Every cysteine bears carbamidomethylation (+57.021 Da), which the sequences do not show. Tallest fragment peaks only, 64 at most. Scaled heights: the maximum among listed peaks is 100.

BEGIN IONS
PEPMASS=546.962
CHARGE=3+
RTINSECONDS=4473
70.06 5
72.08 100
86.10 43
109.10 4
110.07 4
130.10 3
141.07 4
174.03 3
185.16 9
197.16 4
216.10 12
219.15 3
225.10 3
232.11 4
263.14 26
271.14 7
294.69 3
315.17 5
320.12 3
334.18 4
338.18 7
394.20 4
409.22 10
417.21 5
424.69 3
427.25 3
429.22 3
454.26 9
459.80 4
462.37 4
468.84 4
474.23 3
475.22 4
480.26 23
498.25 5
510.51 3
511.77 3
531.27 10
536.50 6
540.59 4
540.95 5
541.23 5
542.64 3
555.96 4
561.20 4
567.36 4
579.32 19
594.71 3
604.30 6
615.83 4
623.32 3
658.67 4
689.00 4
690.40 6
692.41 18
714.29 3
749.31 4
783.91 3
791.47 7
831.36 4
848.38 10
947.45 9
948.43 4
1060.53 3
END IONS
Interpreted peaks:
338.18,y2 +YR
409.22,y3 +A
480.26,y4 +A
579.32,y5 +V
692.41,y6 +I
791.47,y7 +V
216.10,b2 +TN
315.17,b3 +V
749.31,b7
848.38,b8 +V
947.45,b9 +V
1060.53,b10 +I
831.36,b8-NH3
540.95,p-H2O³⁺
72.08,imm. V
86.10,imm. L/I
Sequence: TNVFGDDVVIVAAYR (90%)
PTMs: none
Formula: C74H115N19O23
Monoisotopic mass: 1637.8413 Da
Backbone bonds with an ion: 9 of 14
From protein: acetyl-CoA C-acyltransferase (L484_017921, W9RJR4)
Precursor neutral mass: 1637.864 Da
Order not fixed by the main ion series: T1-N2, F4-D7, Y14-R15

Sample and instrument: Sample origin: Morus alba. The sample: material: suspension culture cells; extract: total protein, phenol extraction, tryptic digest; time: 24 h. The sample was digested using trypsin. Measured on 6550 iFunnel Q-TOF LC/MS (CID).